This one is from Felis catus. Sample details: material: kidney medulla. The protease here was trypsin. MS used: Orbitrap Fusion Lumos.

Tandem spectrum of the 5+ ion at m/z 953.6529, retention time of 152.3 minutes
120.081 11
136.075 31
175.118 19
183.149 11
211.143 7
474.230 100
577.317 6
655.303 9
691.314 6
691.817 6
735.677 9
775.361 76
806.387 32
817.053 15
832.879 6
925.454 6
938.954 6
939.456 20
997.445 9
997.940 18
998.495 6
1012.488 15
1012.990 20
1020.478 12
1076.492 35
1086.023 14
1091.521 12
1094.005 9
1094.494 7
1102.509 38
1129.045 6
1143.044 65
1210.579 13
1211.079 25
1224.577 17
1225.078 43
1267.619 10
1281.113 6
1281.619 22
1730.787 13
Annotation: y4 = 474.230, y13²⁺ = 775.361, b17²⁺ = 1143.044, b18²⁺ iso1 = 1225.078, y19²⁺ = 1102.509, b5 = 806.387, Y immonium = 136.075, b15²⁺ iso1 = 1012.990, y1 = 175.118, y17²⁺ iso1 = 997.940, b18²⁺ = 1224.577, b15²⁺ = 1012.488, b16²⁺ = 1086.023, b7 = 1020.478, b8 = 1091.521, F immonium = 120.081, int LP-CO = 183.149, int PLSNQD = 655.303, y17²⁺ = 997.445, y19-NH3²⁺ = 1094.005, int LP = 211.143, b14²⁺ = 938.954, y11²⁺ iso1 = 691.817, b3 = 577.317, y11²⁺ = 691.314, b19²⁺ = 1281.113, y14²⁺ = 832.879
Candidate peptides:
1. (+229.16)-AFQ(+0.98)NDVDALC(+57.02)NLREFFNYLPLSNQDPAPIREC(+57.02)HDPSDR | 0.75
2. (+229.16)-AFQN(+0.98)DVDALC(+57.02)NLREFFNYLPLSNQDPAPIREC(+57.02)HDPSDR | 0.15
Localization is not certain.